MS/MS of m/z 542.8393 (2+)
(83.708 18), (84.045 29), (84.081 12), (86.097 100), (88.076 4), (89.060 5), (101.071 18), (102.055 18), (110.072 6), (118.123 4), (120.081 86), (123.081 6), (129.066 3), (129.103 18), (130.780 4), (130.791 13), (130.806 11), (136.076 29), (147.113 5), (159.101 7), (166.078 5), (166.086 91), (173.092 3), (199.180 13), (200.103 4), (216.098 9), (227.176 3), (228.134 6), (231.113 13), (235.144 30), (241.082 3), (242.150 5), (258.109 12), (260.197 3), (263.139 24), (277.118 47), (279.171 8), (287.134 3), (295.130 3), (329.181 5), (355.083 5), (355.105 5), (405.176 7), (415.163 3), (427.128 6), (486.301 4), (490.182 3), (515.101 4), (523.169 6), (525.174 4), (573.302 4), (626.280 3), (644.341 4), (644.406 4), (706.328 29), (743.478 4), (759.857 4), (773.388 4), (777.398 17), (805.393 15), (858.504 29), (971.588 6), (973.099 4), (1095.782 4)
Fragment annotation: 147.11 y1 | 260.20 y2 | 644.41 y5 | 743.48 y6 | 858.50 y7 | 971.59 y8 | 486.30 y8++ | 227.18 b2 | 129.10 y1-H2O | 199.18 a2 | 84.05 E-H2O immonium | 84.08 K-NH3 immonium | 86.10 L/I immonium | 102.06 E immonium
Peptide candidates:
  ILDVVRELK | medium
  ILDKNQIIK | very low
Precursor neutral mass: 1083.664 Da

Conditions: Source species: Homo sapiens. Recorded for this sample: material: leukemic blasts; clinical group: acute myeloid leukemia; extract: MHC class I peptides. Digestion enzyme: none used. Instrument | Q Exactive HF.